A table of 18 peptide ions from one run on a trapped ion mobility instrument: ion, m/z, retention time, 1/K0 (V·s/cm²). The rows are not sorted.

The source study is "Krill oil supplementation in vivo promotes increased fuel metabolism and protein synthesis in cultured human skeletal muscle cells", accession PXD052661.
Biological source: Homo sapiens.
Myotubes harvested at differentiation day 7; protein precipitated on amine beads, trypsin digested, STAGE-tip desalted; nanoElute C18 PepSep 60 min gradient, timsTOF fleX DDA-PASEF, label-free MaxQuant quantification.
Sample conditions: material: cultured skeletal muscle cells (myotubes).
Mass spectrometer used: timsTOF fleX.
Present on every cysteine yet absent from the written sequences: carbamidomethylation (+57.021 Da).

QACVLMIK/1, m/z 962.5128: 21.9 min, 1/K0 1.272
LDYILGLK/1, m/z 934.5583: 33.2 min, 1/K0 1.269
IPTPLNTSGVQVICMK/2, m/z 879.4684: 36.8 min, 1/K0 1.008
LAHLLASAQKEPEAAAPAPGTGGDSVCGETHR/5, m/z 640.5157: 18.8 min, 1/K0 0.890
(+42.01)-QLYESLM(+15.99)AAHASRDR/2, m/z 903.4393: 24.9 min, 1/K0 1.045
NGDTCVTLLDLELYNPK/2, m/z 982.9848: 45.7 min, 1/K0 1.052
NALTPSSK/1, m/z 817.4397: 7.5 min, 1/K0 1.191
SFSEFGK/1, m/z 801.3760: 14.4 min, 1/K0 1.188
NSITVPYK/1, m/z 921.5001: 16.6 min, 1/K0 1.267
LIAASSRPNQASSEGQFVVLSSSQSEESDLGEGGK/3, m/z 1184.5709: 28.7 min, 1/K0 1.004
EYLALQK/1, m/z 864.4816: 16.8 min, 1/K0 1.206
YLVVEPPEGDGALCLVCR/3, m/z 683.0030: 41.5 min, 1/K0 0.894
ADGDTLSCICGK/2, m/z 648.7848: 16.9 min, 1/K0 0.863
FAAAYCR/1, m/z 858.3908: 11.0 min, 1/K0 1.233
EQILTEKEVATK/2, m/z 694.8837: 13.4 min, 1/K0 0.900
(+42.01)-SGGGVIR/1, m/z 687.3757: 12.3 min, 1/K0 1.087
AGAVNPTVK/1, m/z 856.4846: 8.3 min, 1/K0 1.230
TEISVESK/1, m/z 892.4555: 9.8 min, 1/K0 1.252